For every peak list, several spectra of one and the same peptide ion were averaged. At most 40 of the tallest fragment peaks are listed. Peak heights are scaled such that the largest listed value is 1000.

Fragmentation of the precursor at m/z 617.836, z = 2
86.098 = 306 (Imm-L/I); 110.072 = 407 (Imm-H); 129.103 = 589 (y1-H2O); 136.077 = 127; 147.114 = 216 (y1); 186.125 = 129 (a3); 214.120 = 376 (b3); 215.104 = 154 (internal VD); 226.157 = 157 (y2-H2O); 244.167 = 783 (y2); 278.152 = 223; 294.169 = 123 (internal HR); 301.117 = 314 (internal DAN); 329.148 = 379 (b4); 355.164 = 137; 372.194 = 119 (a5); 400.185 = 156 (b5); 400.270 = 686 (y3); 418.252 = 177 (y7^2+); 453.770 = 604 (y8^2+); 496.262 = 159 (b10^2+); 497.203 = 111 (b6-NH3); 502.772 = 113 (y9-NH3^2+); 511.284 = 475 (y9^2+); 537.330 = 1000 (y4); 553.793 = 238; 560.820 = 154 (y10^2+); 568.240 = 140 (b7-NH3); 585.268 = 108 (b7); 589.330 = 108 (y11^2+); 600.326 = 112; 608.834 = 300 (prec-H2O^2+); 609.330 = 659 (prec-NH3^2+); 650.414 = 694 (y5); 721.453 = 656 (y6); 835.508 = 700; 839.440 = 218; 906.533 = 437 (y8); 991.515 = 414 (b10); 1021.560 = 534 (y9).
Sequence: GGVDANALHRPK (0.99)
Chemical formula: C52H87N19O16
Monoisotopic mass: 1233.6578 Da
Stretches of unproven order: none

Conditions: The sample material stems from Escherichia coli. The fragments were produced by HCD.